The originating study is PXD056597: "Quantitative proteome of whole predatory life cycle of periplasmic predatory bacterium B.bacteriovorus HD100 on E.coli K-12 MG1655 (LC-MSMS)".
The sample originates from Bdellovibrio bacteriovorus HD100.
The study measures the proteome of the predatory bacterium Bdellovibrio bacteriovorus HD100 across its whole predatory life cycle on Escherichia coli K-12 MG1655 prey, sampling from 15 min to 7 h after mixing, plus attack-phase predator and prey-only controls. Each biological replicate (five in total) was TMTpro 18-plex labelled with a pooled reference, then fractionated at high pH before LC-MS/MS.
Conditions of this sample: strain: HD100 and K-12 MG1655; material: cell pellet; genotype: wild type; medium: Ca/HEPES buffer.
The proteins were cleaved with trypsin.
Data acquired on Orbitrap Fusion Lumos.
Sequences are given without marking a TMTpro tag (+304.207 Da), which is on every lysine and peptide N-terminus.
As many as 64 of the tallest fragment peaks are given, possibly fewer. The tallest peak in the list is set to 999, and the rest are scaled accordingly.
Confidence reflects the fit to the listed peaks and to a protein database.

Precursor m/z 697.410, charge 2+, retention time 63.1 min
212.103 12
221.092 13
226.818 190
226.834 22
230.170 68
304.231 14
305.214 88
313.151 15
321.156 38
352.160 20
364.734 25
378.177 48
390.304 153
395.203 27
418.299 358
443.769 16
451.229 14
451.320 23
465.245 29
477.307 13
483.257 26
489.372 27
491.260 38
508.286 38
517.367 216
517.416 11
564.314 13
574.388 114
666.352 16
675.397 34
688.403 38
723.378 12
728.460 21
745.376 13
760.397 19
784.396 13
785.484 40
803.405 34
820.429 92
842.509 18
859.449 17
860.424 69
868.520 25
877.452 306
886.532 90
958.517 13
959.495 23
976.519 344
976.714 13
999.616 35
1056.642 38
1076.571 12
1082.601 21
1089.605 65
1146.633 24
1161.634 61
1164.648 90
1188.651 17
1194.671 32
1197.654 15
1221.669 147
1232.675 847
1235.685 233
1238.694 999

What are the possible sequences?
  LVGPGGTLGYR (99%)

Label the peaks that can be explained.
395.20 [y3 +GYR], 508.29 [y4 +L], 666.35 [y6 +GT], 723.38 [y7 +G], 820.43 [y8 +P], 877.45 [y9 +G], 976.52 [y10 +V], 418.30 [b1 +L], 517.37 [b2 +V], 574.39 [b3 +G], 728.46 [b5 +PG], 785.48 [b6 +G], 886.53 [b7 +T], 999.62 [b8 +L], 1056.64 [b9 +G], 321.16 [y2-NH3], 378.18 [y3-NH3], 491.26 [y4-NH3], 803.41 [y8-NH3], 859.45 [y9-H2O], 860.42 [y9-NH3], 958.52 [y10-H2O], 959.50 [y10-NH3], 868.52 [b7-H2O], 390.30 [a1], 489.37 [a2], 688.40 [precursor-H2O(2+)], 212.10 [internal GPG], 221.09 [internal GY], 313.15 [internal PGGT], 483.26 [internal PGGTLG], 305.21 [whole tag]